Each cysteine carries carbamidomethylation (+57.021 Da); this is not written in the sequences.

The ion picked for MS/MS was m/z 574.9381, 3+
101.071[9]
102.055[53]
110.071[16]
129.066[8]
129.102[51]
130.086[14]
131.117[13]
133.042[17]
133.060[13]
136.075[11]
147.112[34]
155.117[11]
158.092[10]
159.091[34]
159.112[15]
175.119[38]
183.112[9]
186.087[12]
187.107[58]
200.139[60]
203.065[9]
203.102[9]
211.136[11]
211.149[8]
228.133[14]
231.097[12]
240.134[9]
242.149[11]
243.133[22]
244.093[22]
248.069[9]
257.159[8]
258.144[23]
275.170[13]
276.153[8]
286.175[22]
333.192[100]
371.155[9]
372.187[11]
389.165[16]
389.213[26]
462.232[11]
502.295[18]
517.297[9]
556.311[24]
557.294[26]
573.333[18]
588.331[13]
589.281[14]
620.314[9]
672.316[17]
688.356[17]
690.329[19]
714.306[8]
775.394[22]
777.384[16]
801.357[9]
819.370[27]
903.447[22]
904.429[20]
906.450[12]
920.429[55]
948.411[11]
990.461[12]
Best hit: KETTETEESDALNQK (very strong)
Modifications: none
Error: -1.8 ppm
Matched intensity: 37%
Source protein: 40S ribosomal protein S8 (LOC116305119, A0A6P8IUU3)
Protein positions: 129-143
What each peak is:
m/z 101.071: immonium Q
m/z 102.055: immonium E
m/z 129.102: y1-H2O
m/z 130.086: y1-NH3
m/z 147.112: y1
m/z 240.134: b2-H2O
m/z 257.159: y2-H2O
m/z 258.144: b2
m/z 275.170: y2
m/z 372.187: y3-NH3
m/z 389.213: y3
m/z 502.295: y4
m/z 556.311: y5-NH3
m/z 573.333: y5
m/z 589.281: b5
m/z 672.316: b6-H2O
m/z 688.356: y6
m/z 690.329: b6
m/z 775.394: y7
m/z 801.357: b7-H2O
m/z 819.370: b7
m/z 904.429: y8
m/z 948.411: b8

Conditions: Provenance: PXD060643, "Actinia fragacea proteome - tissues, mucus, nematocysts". This sample is of Actinia fragacea origin. Conditions of this sample: material: nematocysts; extract: SDT buffer protein extract, trypsin digest. Enzyme used for proteolysis: trypsin. MS used: Q Exactive HF.